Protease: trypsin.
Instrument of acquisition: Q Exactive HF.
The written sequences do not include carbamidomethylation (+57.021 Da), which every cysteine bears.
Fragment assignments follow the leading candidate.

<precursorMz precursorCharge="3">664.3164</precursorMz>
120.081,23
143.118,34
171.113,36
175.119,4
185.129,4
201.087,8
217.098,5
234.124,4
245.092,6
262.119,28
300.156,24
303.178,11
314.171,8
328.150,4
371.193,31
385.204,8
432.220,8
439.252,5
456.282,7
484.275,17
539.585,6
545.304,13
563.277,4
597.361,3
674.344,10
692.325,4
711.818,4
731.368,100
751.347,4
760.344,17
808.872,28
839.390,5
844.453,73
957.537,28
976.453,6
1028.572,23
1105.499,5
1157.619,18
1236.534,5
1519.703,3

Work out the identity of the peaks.
120.081 imm(F), 234.124 a2, 245.092 b2-NH3, 262.119 b2, 539.585 y14 3+, 563.277 y5, 692.325 y6, 711.818 y12 2+, 751.347 y13-H2O 2+, 760.344 y13 2+, 808.872 y14 2+, 839.390 y7, 976.453 y8, 1105.499 y9, 1236.534 y10, 1519.703 y13

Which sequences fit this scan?
#1 FNLPPSVMEHFETATRD (99%)